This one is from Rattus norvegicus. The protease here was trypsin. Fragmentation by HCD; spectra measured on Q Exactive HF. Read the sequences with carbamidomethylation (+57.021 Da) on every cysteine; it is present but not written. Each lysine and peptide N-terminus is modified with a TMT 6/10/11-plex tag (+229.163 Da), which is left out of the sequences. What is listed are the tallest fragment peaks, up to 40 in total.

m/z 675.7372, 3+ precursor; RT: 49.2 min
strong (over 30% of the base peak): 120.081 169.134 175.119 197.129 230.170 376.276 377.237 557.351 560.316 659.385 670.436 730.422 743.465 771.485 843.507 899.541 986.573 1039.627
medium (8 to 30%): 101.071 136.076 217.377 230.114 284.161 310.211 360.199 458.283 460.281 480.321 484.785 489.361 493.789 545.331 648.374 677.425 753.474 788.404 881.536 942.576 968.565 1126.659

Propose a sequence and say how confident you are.
DIVLTQSPVLAVSLGQR
Posterior probability: 0.99

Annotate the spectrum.
* 101.071 = immonium Q
* 169.134 = internal PV-CO
* 175.119 = y1+
* 197.129 = internal PV
* 230.114 = internal TQ
* 230.170 = whole tag
* 284.161 = internal SPV
* 310.211 = internal PVL
* 360.199 = y3+
* 458.283 = b2+
* 480.321 = internal PVLAV
* 557.351 = b3+
* 560.316 = y5+
* 659.385 = y6+
* 670.436 = b4+
* 730.422 = y7+
* 753.474 = b5-H2O+
* 771.485 = b5+
* 843.507 = y8+
* 881.536 = b6-H2O+
* 899.541 = b6+
* 942.576 = y9+
* 968.565 = b7-H2O+
* 986.573 = b7+
* 1039.627 = y10+
* 1126.659 = y11+

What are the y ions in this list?
y1, y3, y5, y6, y7, y8, y9, y10 and y11.